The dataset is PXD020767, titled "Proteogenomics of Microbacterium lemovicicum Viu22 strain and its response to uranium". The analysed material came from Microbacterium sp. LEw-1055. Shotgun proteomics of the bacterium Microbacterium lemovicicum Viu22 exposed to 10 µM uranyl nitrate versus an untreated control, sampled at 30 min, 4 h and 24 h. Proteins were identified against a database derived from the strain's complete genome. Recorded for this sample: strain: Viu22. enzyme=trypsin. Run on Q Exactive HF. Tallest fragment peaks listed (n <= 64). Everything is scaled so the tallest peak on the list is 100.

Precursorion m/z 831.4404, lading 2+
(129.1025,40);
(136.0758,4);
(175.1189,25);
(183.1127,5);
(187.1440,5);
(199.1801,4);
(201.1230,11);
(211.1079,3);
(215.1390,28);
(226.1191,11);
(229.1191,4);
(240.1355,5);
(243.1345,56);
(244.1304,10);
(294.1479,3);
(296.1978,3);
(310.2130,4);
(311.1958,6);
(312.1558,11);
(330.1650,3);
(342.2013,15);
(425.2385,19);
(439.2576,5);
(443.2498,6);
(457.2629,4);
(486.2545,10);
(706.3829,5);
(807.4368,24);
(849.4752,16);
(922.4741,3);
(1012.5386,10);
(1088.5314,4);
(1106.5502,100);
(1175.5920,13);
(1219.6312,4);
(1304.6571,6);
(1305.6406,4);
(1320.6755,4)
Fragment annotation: y(1) = 175.1189; y(6) = 706.3829; y(7) = 807.4368; y(8) = 922.4741; y(10) = 1106.5502; y(11) = 1219.6312; y(12) = 1320.6755; b(2) = 243.1345; b(3) = 342.2013; b(4) = 443.2498; y(10)-H2O = 1088.5314; b(4)-H2O = 425.2385; a(2) = 215.1390; int VT-H2O = 183.1127; int VT = 201.1230; int EV-H2O = 211.1079; int EV = 229.1191; int EVT-H2O = 312.1558; int EVT = 330.1650
Candidate: LEVTLPSDTPFTSVR
Certainty: very high, 99%
Competing matches: -
PTMs: none
Molecular formula: C74H120N18O25
Theoretical neutral mass: 1660.8672 Da
Bond coverage: 8 of 14
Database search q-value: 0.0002
Neutral mass: 1660.866 Da